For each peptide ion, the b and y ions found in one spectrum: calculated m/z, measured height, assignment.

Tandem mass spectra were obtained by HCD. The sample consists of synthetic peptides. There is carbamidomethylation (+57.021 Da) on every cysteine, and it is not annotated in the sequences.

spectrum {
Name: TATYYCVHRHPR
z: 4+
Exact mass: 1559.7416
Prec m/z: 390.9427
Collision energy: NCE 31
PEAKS
- x=173.092 y=114 = b_2
- x=175.119 y=61 = y_1
- x=272.172 y=55 = y_2
- x=283.169 y=20 = y_4(2+)
- x=351.699 y=126 = y_5(2+)
- x=375.523 y=53 = y_8(3+)
- x=401.233 y=101 = y_6(2+)
- x=409.231 y=39 = y_3
- x=429.877 y=44 = y_9(3+)
- x=481.249 y=345 = y_7(2+)
- x=562.780 y=999 = y_8(2+)
- x=644.312 y=464 = y_9(2+)
- x=694.836 y=48 = y_10(2+)
}

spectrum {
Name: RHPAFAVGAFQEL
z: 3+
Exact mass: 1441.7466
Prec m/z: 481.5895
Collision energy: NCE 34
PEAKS
- x=132.102 y=650 = y_1
- x=196.114 y=16 = b_3(2+)
- x=231.632 y=76 = b_4(2+)
- x=261.145 y=19 = y_2
- x=294.167 y=103 = b_2
- x=305.166 y=255 = b_5(2+)
- x=340.685 y=463 = b_6(2+)
- x=390.219 y=189 = b_7(2+)
- x=418.730 y=999 = b_8(2+)
- x=454.248 y=270 = b_9(2+)
- x=462.257 y=126 = b_4
- x=527.783 y=12 = b_10(2+)
- x=609.326 y=132 = b_5
- x=680.363 y=359 = b_6
- x=779.431 y=86 = b_7
- x=836.453 y=265 = b_8
- x=907.490 y=359 = b_9
- x=1054.558 y=78 = b_10
}

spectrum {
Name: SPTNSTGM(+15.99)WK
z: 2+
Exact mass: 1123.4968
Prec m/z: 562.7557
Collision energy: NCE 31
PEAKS
- x=147.113 y=181 = y_1
- x=185.092 y=593 = b_2
- x=286.140 y=162 = b_3
- x=333.192 y=210 = y_2
- x=400.183 y=94 = b_4
- x=480.228 y=40 = y_3
- x=519.240 y=999 = y_9(2+)
- x=537.249 y=335 = y_4
- x=638.297 y=370 = y_5
- x=725.329 y=630 = y_6
- x=839.372 y=859 = y_7
- x=940.419 y=777 = y_8
- x=1037.472 y=31 = y_9
}

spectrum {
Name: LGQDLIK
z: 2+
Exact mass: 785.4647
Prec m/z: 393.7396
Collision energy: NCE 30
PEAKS
- x=147.113 y=133 = y_1
- x=171.113 y=139 = b_2
- x=260.197 y=87 = y_2
- x=299.171 y=41 = b_3
- x=308.687 y=12 = y_5(2+)
- x=373.281 y=59 = y_3
- x=414.198 y=144 = b_4
- x=488.308 y=96 = y_4
- x=527.282 y=76 = b_5
- x=616.366 y=172 = y_5
- x=640.366 y=4 = b_6
- x=673.388 y=999 = y_6
}

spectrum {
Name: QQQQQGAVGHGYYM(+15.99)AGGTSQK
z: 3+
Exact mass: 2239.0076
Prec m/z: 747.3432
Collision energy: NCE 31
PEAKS
- x=147.113 y=253 = y_1
- x=257.124 y=492 = b_2
- x=275.171 y=92 = y_2
- x=362.203 y=148 = y_3
- x=385.183 y=325 = b_3
- x=463.251 y=86 = y_4
- x=479.719 y=85 = y_9(2+)
- x=513.242 y=111 = b_4
- x=520.273 y=112 = y_5
- x=577.294 y=250 = y_6
- x=648.331 y=258 = y_7
- x=658.290 y=278 = y_12(2+)
- x=686.801 y=376 = y_13(2+)
- x=736.335 y=460 = y_14(2+)
- x=795.367 y=148 = y_8
- x=800.365 y=999 = y_16(2+)
- x=864.394 y=233 = y_17(2+)
- x=928.423 y=212 = y_18(2+)
- x=958.430 y=194 = y_9
- x=992.453 y=208 = y_19(2+)
- x=1178.515 y=385 = y_11
- x=1372.595 y=115 = y_13
}

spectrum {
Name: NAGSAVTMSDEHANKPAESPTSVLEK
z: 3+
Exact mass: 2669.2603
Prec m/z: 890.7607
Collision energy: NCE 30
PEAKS
- x=147.113 y=53 = y_1
- x=186.087 y=604 = b_2
- x=243.109 y=166 = b_3
- x=276.155 y=67 = y_2
- x=330.141 y=150 = b_4
- x=389.239 y=155 = y_3
- x=401.178 y=118 = b_5
- x=488.308 y=58 = y_4
- x=500.246 y=96 = b_6
- x=575.340 y=44 = y_5
- x=579.306 y=97 = y_11(2+)
- x=643.354 y=20 = y_12(2+)
- x=735.894 y=18 = y_14(2+)
- x=773.440 y=155 = y_7
- x=804.423 y=111 = y_15(2+)
- x=860.472 y=181 = y_8
- x=868.944 y=143 = y_16(2+)
- x=926.458 y=75 = y_17(2+)
- x=969.974 y=379 = y_18(2+)
- x=989.515 y=96 = y_9
- x=1035.494 y=354 = y_19(2+)
- x=1060.552 y=58 = y_10
- x=1086.018 y=999 = y_20(2+)
- x=1135.552 y=465 = y_21(2+)
- x=1157.605 y=652 = y_11
- x=1171.071 y=274 = y_22(2+)
- x=1200.495 y=24 = b_12
- x=1214.587 y=147 = y_23(2+)
- x=1243.097 y=434 = y_24(2+)
- x=1271.532 y=23 = b_13
- x=1285.700 y=62 = y_12
- x=1399.743 y=55 = y_13
- x=1470.780 y=60 = y_14
}

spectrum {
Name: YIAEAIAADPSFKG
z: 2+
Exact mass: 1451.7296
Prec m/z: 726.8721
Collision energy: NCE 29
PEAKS
- x=204.134 y=113 = y_2
- x=277.155 y=581 = b_2
- x=348.192 y=262 = b_3
- x=351.203 y=64 = y_3
- x=438.235 y=32 = y_4
- x=477.234 y=124 = b_4
- x=535.287 y=999 = y_5
- x=548.271 y=201 = b_5
- x=650.314 y=128 = y_6
- x=661.356 y=52 = b_6
- x=721.352 y=189 = y_7
- x=732.393 y=22 = b_7
- x=792.389 y=472 = y_8
- x=803.430 y=8 = b_8
- x=905.473 y=288 = y_9
- x=918.457 y=13 = b_9
- x=976.510 y=257 = y_10
- x=1102.542 y=4 = b_11
- x=1105.552 y=155 = y_11
- x=1176.589 y=496 = y_12
- x=1289.674 y=18 = y_13
}

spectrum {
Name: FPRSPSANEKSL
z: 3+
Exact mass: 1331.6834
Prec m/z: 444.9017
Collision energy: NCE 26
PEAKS
- x=132.102 y=51 = y_1
- x=219.134 y=102 = y_2
- x=244.634 y=18 = b_4(2+)
- x=245.128 y=17 = b_2
- x=293.161 y=33 = b_5(2+)
- x=295.661 y=29 = y_5(2+)
- x=331.179 y=23 = y_6(2+)
- x=336.677 y=144 = b_6(2+)
- x=347.229 y=91 = y_3
- x=372.195 y=65 = b_7(2+)
- x=429.217 y=28 = b_8(2+)
- x=466.738 y=32 = y_9(2+)
- x=476.271 y=95 = y_4
- x=488.262 y=85 = b_4
- x=493.738 y=19 = b_9(2+)
- x=544.788 y=105 = y_10(2+)
- x=557.786 y=29 = b_10(2+)
- x=585.314 y=97 = b_5
- x=590.314 y=252 = y_5
- x=593.315 y=999 = y_11(2+)
- x=601.302 y=93 = b_11(2+)
- x=661.352 y=136 = y_6
- x=672.346 y=152 = b_6
- x=743.383 y=95 = b_7
- x=748.384 y=52 = y_7
- x=845.436 y=8 = y_8
- x=857.426 y=27 = b_8
- x=932.468 y=11 = y_9
- x=986.469 y=38 = b_9
}

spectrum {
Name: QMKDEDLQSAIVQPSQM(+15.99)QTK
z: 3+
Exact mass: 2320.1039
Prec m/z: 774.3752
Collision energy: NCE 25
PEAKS
- x=147.113 y=17 = y_1
- x=248.160 y=18 = y_2
- x=260.106 y=15 = b_2
- x=376.219 y=10 = y_3
- x=418.203 y=184 = y_7(2+)
- x=482.232 y=57 = y_8(2+)
- x=494.724 y=48 = b_8(2+)
- x=523.254 y=26 = y_4
- x=531.766 y=53 = y_9(2+)
- x=538.240 y=74 = b_9(2+)
- x=573.758 y=306 = b_10(2+)
- x=588.308 y=30 = y_10(2+)
- x=630.300 y=279 = b_11(2+)
- x=632.271 y=11 = b_5
- x=679.835 y=108 = b_12(2+)
- x=738.345 y=53 = y_6
- x=743.864 y=87 = b_13(2+)
- x=747.298 y=17 = b_6
- x=835.398 y=999 = y_7
- x=860.382 y=40 = b_7
- x=963.456 y=230 = y_8
- x=988.440 y=50 = b_8
- x=1062.525 y=296 = y_9
- x=1075.472 y=11 = b_9
- x=1146.510 y=125 = b_10
- x=1175.609 y=81 = y_10
- x=1246.646 y=19 = y_11
- x=1259.594 y=80 = b_11
- x=1333.678 y=25 = y_12
- x=1358.662 y=47 = b_12
- x=1486.721 y=23 = b_13
}

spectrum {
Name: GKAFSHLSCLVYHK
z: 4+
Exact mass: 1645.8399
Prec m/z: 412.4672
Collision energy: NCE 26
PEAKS
- x=147.113 y=181 = y_1
- x=186.124 y=213 = b_2
- x=224.121 y=69 = y_3(2+)
- x=257.161 y=31 = b_3
- x=273.655 y=74 = y_4(2+)
- x=284.172 y=323 = y_2
- x=314.664 y=83 = b_6(2+)
- x=371.206 y=54 = b_7(2+)
- x=404.229 y=104 = b_4
- x=414.722 y=187 = b_8(2+)
- x=415.213 y=115 = y_10(3+)
- x=447.235 y=999 = y_3
- x=453.729 y=99 = y_7(2+)
- x=464.236 y=55 = y_11(3+)
- x=487.915 y=365 = y_12(3+)
- x=491.261 y=41 = b_5
- x=494.737 y=755 = b_9(2+)
- x=510.271 y=132 = y_8(2+)
- x=546.303 y=532 = y_4
- x=551.279 y=314 = b_10(2+)
- x=578.800 y=84 = y_9(2+)
- x=622.316 y=184 = y_10(2+)
- x=628.320 y=64 = b_6
- x=659.388 y=74 = y_5
- x=695.850 y=56 = y_11(2+)
- x=906.450 y=31 = y_7
- x=988.467 y=36 = b_9
}

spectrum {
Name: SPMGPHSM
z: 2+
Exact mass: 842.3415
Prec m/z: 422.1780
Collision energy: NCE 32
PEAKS
- x=150.058 y=299 = y_1
- x=185.092 y=576 = b_2
- x=237.090 y=254 = y_2
- x=304.136 y=176 = b_6(2+)
- x=374.149 y=406 = y_3
- x=378.662 y=560 = y_7(2+)
- x=471.202 y=272 = y_4
- x=528.224 y=891 = y_5
- x=659.264 y=999 = y_6
- x=756.317 y=145 = y_7
}